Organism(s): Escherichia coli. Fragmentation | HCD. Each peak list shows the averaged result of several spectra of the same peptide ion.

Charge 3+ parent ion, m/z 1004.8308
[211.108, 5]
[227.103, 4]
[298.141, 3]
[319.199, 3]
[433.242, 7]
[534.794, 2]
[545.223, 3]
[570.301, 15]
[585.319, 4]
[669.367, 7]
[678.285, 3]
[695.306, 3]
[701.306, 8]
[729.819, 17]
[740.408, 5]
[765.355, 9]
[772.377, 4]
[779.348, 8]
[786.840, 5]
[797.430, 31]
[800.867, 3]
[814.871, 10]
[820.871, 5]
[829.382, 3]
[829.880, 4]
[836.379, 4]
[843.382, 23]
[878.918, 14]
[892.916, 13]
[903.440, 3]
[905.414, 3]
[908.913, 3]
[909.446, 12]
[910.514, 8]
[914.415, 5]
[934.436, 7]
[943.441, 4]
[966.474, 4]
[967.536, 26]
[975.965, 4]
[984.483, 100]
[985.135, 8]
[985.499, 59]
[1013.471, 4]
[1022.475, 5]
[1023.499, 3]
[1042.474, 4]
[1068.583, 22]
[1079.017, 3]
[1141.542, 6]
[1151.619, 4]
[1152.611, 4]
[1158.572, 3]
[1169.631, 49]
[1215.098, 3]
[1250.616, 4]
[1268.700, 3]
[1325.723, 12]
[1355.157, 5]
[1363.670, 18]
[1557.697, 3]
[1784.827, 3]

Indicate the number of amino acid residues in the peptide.
Its length is 29 residues.

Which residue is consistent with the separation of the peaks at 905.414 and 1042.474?
A gap of 137.060 fits histidine (H), residue mass 137.059.

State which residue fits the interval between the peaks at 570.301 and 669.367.
Delta = 99.066; match: valine (V) (residue mass 99.068).

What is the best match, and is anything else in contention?
INPEANHEHVC(cam)LLGCGVTTGIGAVHNTAK (99%)

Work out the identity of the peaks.
y3 (319.199) | y4 (433.242) | y5 (570.301) | y6 (669.367) | y7 (740.408) | y8 (797.430) | y9 (910.514) | y10 (967.536) | y11 (1068.583) | y11^2 (534.794) | y12 (1169.631) | y12^2 (585.319) | y13 (1268.700) | y14 (1325.723) | b8 (905.414) | b9 (1042.474) | b10 (1141.542) | y12-H2O (1151.619) | y12-NH3 (1152.611) | b2-NH3 (211.108) | internal-PEA (298.141) | internal-PEANHE (678.285)

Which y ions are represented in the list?
y3, y4, y5, y6, y7, y8, y9, y10, y11, y12, y13 and y14.

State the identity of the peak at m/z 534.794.
The ion at m/z 534.794 is y11^2, corresponding to the last 11 residues (TGIGAVHNTAK), charge 2+.